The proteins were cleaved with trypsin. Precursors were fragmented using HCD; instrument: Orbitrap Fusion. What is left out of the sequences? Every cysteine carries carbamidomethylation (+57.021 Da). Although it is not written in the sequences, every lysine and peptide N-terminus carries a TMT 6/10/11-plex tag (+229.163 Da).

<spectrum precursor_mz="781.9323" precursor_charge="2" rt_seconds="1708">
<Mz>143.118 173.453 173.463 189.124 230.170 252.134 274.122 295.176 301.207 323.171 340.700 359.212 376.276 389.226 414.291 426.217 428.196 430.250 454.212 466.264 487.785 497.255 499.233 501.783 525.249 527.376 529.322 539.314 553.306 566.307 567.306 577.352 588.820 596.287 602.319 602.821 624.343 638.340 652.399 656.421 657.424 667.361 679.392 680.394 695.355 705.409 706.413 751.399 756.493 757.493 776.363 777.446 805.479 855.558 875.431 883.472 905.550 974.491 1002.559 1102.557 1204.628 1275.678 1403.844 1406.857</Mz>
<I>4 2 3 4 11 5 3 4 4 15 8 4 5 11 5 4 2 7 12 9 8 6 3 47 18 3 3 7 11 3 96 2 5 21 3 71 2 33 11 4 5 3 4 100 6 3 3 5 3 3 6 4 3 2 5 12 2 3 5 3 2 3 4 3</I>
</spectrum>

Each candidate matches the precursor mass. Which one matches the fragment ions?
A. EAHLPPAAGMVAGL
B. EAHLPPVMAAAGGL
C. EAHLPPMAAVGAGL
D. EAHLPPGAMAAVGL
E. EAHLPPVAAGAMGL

D; EAHLPPGAMAAVGL.

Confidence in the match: 0.99
Annotated peaks: {"189.124": "y_2", "230.170": "whole tag", "252.134": "internal PPG", "274.122": "internal AMA", "323.171": "internal PPGA", "359.212": "b_1", "428.196": "internal PGAMA", "430.250": "b_2", "454.212": "internal PPGAM", "466.264": "b_7^2+", "499.233": "internal PGAMAA", "501.783": "b_8^2+", "525.249": "internal PPGAMA", "539.314": "a_3", "567.306": "b_3", "602.821": "b_10^2+", "638.340": "b_11^2+", "652.399": "a_4", "680.394": "b_4", "777.446": "b_5", "883.472": "y_10", "1002.559": "b_8", "1204.628": "b_10", "1275.678": "b_11"}